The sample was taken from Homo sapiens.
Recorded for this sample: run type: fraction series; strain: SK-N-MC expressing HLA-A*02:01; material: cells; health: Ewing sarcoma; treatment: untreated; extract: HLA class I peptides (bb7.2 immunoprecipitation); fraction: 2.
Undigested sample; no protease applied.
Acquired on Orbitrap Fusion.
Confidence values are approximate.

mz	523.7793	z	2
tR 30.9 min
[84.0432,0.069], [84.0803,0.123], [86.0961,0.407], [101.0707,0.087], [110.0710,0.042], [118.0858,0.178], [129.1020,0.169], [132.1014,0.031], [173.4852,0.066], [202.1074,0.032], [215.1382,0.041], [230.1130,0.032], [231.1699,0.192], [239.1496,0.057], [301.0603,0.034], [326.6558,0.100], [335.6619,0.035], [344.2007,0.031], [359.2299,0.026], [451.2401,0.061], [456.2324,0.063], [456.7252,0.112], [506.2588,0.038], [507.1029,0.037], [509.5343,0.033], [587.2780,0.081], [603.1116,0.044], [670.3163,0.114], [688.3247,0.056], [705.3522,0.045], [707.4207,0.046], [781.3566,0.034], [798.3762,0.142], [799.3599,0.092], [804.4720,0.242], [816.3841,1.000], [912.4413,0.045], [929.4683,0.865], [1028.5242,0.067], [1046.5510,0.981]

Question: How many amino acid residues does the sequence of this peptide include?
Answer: 9 residues long.

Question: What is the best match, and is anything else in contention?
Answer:
1. KQDNTTQLV 99%

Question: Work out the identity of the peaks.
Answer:
816.3841,b7
1046.5510,prec
929.4683,b8
86.0961,imm L/I
231.1699,y2
118.0858,y1
798.3762,b7-H2O
84.0803,imm K-NH3
670.3163,b6-H2O
456.7252,b8-NH3^2+
799.3599,b7-NH3
101.0707,imm Q
587.2780,b5
84.0432,imm Q-NH3
456.2324,b8-H2O^2+
239.1496,b2-H2O
688.3247,b6
912.4413,b8-NH3
335.6619,b6-H2O^2+
230.1130,int. TQ
359.2299,y3